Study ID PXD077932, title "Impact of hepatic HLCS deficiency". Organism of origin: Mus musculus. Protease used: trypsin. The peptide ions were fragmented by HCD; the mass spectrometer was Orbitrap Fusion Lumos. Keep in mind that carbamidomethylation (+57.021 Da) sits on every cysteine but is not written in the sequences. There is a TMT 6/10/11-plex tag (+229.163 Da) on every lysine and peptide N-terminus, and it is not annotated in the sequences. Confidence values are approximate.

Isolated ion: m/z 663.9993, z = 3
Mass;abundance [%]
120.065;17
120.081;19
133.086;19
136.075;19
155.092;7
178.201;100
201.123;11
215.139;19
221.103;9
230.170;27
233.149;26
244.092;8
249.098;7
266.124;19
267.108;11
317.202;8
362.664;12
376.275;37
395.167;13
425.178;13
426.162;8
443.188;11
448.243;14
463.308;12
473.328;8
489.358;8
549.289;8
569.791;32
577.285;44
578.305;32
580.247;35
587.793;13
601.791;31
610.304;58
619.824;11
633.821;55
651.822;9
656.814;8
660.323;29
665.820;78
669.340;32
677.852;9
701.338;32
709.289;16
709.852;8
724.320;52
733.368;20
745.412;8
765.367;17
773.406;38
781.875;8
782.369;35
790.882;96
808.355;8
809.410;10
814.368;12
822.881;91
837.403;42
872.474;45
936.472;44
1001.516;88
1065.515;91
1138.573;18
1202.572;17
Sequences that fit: {"SMEM[+15.9949]LVEHQAQDILT": "99%"}
Formula: C81[13C]4H141N20[15N]O29S2; Theoretical neutral mass: 1988.9750 Da; Precursor mass error: +0.5 ppm; Matched intensity: 53%; Bonds covered: 14 of 14; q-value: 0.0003; Species: Mus musculus; Neutral mass: 1988.976 Da; Order not fixed by the main ion series: none
Marked peaks:
* 1065.515 = b7
* 822.881 = b12^2+
* 1001.516 = b7-64
* 665.820 = b9^2+
* 724.320 = b4
* 872.474 = b6-64
* 577.285 = b3
* 936.472 = b6
* 837.403 = b5
* 773.406 = b5-64
* 701.338 = b10^2+
* 601.791 = b8^2+
* 660.323 = b4-64
* 230.170 = tag ion
* 233.149 = y2
* 215.139 = y2-18
* 1138.573 = b8-64
* 765.367 = b11^2+
* 1202.572 = b8
* 120.065 = y1
* 448.243 = b2
* 395.167 = internal EHQ
* 814.368 = b12-17^2+
* 443.188 = internal QAQD
* 809.410 = a5
* 549.289 = a3
* 656.814 = b9-18^2+
* 317.202 = b1